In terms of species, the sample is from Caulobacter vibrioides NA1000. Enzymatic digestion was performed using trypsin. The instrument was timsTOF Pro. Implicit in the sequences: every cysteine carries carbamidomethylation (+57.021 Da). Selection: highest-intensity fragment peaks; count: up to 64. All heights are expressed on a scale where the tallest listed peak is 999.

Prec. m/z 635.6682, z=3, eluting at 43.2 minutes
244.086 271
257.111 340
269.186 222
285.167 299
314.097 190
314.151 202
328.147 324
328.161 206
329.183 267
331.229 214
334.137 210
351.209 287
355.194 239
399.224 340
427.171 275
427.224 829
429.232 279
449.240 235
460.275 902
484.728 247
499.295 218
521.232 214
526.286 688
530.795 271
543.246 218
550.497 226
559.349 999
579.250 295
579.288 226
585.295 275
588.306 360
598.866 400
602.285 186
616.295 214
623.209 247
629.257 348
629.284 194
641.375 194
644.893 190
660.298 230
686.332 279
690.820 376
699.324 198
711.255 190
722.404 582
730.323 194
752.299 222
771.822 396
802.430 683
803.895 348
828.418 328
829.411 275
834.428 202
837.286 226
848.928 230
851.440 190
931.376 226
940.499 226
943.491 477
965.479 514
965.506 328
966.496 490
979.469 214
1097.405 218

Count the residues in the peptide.
The peptide is 17 residues long.

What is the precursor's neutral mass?
The value is 1903.983 Da, the product of (m/z − 1.00728) and 3.

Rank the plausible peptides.
SDVPTEVVINEYVEIAK
Confidence in the match: 99%
Other contenders: none in contention

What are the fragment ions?
328.147  internal PTE
331.229  y3
429.232  internal TEVV
460.275  y4
526.286  internal PTEVV
530.795  y9-H2O²⁺
559.349  y5
629.284  b6
722.404  y6
802.430  y14²⁺
834.428  y7-NH3
851.440  y7
940.499  b9
965.506  y8